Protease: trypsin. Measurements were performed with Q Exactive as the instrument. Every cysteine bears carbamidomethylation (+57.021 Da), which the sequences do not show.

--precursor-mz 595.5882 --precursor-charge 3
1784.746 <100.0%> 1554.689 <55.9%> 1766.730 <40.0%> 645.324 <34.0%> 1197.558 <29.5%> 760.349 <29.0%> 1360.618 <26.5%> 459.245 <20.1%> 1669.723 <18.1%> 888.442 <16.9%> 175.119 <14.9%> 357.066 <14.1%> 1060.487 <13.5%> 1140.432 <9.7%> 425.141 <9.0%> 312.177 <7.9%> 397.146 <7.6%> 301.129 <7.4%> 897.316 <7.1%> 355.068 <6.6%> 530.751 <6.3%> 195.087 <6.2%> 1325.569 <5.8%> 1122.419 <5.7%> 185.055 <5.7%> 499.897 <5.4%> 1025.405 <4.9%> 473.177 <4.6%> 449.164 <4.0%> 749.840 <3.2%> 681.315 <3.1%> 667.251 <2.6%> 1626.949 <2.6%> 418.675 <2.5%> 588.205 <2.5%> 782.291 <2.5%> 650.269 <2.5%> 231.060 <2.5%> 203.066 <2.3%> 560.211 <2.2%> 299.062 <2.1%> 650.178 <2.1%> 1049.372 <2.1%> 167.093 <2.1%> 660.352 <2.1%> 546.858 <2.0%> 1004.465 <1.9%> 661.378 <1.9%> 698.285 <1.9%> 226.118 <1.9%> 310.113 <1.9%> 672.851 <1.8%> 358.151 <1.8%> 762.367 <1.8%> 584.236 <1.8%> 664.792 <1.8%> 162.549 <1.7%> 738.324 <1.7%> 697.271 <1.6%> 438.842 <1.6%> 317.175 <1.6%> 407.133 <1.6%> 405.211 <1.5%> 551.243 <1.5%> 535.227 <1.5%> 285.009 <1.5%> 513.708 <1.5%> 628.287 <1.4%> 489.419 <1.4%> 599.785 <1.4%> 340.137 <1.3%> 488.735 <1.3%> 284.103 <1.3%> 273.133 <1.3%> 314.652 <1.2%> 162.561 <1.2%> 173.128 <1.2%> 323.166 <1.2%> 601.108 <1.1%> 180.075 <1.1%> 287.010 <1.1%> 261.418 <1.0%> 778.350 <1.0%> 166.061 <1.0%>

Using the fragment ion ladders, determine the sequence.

Neutral mass 1783.743 Da (precursor m/z 595.5882, 3+).

The y-ion series, read from the C-terminus, with a start of 19.018 (water plus a proton):
y1 175.119: +156.101 = R
y2 312.177: +137.058 = H
y3 459.245: +147.068 = F
y4 645.324: +186.079 = W
y5 760.349: +115.025 = D
y6 888.442: +128.093 = K
y8 1060.487: +172.045 = tentatively D + G, order unknown
y9 1197.558: +137.071 = H
y10 1360.618: +163.060 = Y
y12 1554.689: +194.071 = tentatively G + H, order unknown
y13 1669.723: +115.034 = D
How far from the last y ion to MH+? 115.03 = D

The b series goes from the N-terminus, and its starting value is a proton (1.007):
b2 231.060: +230.053 = a gap consistent with D + D
b4 425.141: +194.081 = tentatively G + H, order unknown
b5 588.205: +163.064 = Y
b7 782.291: +194.086 = tentatively G + H, or P + P, order unknown
b8 897.316: +115.025 = D
b9 1025.405: +128.089 = K
b10 1140.432: +115.027 = D

The complement of y 1060.487 lies 57.02 from b 782.291: G

So far the sequence reads DD[194.081]YHGDKDWFHR, with masses in place of the unread parts.

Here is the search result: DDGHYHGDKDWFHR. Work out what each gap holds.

GH weighs 194.080, for the gap of 194.081.
Its calculated mass is 1783.745 Da, and the precursor gives 1783.743.

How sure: 99%
Marked peaks: 175.119 [y1 +R]; 312.177 [y2 +H]; 459.245 [y3 +F]; 645.324 [y4 +W]; 323.166 [y4(2+)]; 760.349 [y5 +D]; 888.442 [y6 +K]; 1060.487 [y8 +GD]; 530.751 [y8(2+)]; 1197.558 [y9 +H]; 1360.618 [y10 +Y]; 499.897 [y11(3+) +H]; 1554.689 [y12 +G]; 1669.723 [y13 +D]; 231.060 [b2 +DD]; 425.141 [b4 +GH]; 588.205 [b5 +Y]; 782.291 [b7 +HG]; 897.316 [b8 +D]; 449.164 [b8(2+)]; 1025.405 [b9 +K]; 1140.432 [b10 +D]; 314.652 [y4-NH3(2+)]; 407.133 [b4-H2O]; 1122.419 [b10-H2O]; 203.066 [a2]; 397.146 [a4]; 560.211 [a5]; 1784.746 [precursor]; 167.093 [GH-CO internal]; 195.087 [GH internal]; 273.133 [HY-CO internal]; 301.129 [HY internal]; 310.113 [DGH internal]; 358.151 [GHY internal]; 473.177 [DGHY internal]